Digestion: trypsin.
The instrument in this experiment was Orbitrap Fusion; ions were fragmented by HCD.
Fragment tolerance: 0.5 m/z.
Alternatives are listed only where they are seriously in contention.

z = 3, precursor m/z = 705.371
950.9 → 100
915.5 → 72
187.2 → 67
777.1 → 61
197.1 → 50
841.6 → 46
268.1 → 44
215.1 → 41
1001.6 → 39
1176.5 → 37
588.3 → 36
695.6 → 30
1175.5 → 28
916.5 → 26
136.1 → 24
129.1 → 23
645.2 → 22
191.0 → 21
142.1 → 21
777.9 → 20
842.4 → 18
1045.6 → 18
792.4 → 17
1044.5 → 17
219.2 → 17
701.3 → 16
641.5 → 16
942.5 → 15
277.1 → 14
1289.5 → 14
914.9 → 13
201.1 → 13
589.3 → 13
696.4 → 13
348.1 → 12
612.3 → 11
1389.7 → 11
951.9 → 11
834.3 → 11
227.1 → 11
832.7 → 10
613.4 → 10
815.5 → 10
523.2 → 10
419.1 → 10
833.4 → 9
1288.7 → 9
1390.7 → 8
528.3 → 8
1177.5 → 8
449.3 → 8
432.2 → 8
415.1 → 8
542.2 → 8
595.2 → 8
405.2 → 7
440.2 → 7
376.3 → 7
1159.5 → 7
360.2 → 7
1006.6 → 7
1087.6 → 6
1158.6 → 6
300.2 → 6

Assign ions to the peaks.
  432.2 y4
  588.3 y5 +R
  701.3 y6 +I
  915.5 y8 +TL
  1044.5 y9 +E
  523.2 y9++
  1175.5 y10 +M
  1288.7 y11 +I
  645.2 y11++
  1389.7 y12 +T
  695.6 y12++
  777.1 y13++ +Y
  841.6 y14++ +E
  914.9 y15++ +F
  950.9 y16++ +A
  215.1 b2 +LT
  129.1 y1-H2O
  300.2 y3-H2O
  1158.6 y10-NH3
  197.1 b2-H2O
  268.1 b3-H2O
  187.2 a2
  405.2 a4
  136.1 Imm-Y
  589.3 y5 M+1
  916.5 y8 M+1
  1390.7 y12 M+1

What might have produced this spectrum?
LTAFEYTIMETLIRNNGK [99%]

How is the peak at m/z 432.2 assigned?
m/z 432.2, ion y4, the last 4 residues (NNGK), charge 1+.

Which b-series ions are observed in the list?
b2.